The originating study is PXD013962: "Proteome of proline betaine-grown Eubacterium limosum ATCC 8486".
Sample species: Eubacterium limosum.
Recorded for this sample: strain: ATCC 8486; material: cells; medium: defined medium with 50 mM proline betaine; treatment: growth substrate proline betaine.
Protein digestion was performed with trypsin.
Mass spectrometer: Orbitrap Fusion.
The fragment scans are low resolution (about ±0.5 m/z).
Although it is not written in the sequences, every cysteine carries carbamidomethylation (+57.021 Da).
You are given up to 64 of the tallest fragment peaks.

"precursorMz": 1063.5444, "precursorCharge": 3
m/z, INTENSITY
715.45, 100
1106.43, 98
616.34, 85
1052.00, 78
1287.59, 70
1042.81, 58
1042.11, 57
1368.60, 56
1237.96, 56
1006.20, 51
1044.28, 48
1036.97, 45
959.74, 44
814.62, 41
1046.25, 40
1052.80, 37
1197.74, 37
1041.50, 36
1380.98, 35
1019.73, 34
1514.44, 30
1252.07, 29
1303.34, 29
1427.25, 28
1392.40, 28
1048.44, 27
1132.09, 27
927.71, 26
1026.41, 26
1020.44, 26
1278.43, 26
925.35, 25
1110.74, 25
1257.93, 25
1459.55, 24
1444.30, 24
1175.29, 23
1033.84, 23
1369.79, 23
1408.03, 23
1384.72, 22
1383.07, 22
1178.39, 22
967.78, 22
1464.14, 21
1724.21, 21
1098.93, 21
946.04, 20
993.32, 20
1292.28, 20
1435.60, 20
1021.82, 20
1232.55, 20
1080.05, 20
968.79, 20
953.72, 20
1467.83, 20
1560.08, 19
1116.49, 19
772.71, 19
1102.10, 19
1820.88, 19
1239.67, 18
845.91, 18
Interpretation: EEDDVYLEIPVTFAQAALGAELVVPTVDGK [very likely]
Molecular formula: C144H226N32O49; Intensity explained: 35%; Bonds covered: 8 of 29; Observed mass: 3187.611 Da; Stretches of unproven order: E1-E8, P10-A16, A17-E21, P25-V27, D28-K30
Annotation: y6 = 616.34, y7 = 715.45, y8 = 814.62, y9 = 927.71, y14 = 1368.60, y21^2 = 1042.11, y22^2 = 1098.93, b8 = 993.32, b9 = 1106.43, b16 = 1820.88, b23^2 = 1237.96, b24^2 = 1287.59, b27^2 = 1435.60, y25-H2O^2 = 1292.28, b24-H2O^2 = 1278.43, y14 iso1 = 1369.79